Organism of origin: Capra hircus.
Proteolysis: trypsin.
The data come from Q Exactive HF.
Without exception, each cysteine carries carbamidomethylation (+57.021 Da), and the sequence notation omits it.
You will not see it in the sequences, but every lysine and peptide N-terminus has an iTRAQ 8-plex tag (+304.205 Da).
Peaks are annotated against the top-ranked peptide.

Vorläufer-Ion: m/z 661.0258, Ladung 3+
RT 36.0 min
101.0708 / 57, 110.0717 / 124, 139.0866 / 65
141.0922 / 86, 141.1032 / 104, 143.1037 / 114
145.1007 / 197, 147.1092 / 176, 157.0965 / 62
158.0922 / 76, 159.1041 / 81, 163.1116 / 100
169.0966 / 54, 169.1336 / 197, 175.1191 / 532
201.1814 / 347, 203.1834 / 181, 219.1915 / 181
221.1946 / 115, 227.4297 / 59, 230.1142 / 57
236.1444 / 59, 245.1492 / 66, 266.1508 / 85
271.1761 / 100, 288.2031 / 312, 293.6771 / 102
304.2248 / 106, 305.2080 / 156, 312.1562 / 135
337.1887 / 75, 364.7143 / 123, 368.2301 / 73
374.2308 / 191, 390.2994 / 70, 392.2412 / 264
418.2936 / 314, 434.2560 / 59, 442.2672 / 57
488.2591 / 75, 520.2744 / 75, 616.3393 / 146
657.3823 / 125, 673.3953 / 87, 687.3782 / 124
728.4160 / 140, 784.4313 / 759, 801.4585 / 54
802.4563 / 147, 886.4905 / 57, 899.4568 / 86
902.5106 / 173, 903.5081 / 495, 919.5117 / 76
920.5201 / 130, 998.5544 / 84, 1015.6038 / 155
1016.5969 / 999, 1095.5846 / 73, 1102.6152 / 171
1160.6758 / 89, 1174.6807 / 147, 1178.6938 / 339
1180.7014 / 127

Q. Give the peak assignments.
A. 158.0922: y1-17; 175.1191: y1; 230.1142: internal AAS; 266.1508: internal PPA; 271.1761: y2-17; 288.2031: y2; 312.1562: internal PVD; 337.1887: internal PPAA; 368.2301: y3-17; 392.2412: b1; 616.3393: y6; 657.3823: b4; 687.3782: y7; 728.4160: b5; 784.4313: y8; 886.4905: b7; 899.4568: y9; 1095.5846: y11

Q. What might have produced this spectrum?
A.
* SPPAAASPVDPAGSSPLR (confidence 99%)

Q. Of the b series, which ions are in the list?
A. b1, b4, b5 and b7.